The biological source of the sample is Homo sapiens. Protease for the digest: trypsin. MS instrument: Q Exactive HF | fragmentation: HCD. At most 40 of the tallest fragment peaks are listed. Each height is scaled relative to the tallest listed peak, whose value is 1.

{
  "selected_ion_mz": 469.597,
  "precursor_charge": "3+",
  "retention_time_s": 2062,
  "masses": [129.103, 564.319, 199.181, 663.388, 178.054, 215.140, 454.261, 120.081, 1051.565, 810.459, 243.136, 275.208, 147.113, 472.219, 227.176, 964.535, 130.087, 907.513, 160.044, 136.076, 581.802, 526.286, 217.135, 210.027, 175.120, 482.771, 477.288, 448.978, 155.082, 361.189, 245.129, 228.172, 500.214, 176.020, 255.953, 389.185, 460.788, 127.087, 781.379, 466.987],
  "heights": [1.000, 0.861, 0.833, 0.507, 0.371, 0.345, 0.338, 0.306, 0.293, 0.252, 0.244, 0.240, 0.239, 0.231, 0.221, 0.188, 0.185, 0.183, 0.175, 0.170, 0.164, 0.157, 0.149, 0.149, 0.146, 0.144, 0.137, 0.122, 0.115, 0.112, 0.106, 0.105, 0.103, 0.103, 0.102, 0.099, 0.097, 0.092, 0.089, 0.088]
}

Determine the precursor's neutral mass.
Evaluating 3 × (m/z − 1.00728) gives 1405.769 Da.

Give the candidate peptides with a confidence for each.
  ILESGPFVSCVKK [99%]

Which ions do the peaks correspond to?
mz,ion
147.113,y(1)
275.208,y(2)
477.288,y(4)
564.319,y(5)
663.388,y(6)
810.459,y(7)
907.513,y(8)
454.261,y(8) 2+
964.535,y(9)
482.771,y(9) 2+
1051.565,y(10)
526.286,y(10) 2+
227.176,b(2)
129.103,y(1)-H2O
130.087,y(1)-NH3
581.802,y(11)-H2O 2+
199.181,a(2)
127.087,GP-CO internal
155.082,GP internal
215.140,LE-CO internal
217.135,PF-CO internal
228.172,VK internal
243.136,LE internal
245.129,PF internal
389.185,SGPF internal
120.081,immonium F

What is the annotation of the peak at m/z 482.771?
The peak at m/z 482.771 is the ion y(9) 2+, which here means the last 9 residues (GPFVSCVKK), charge 2+.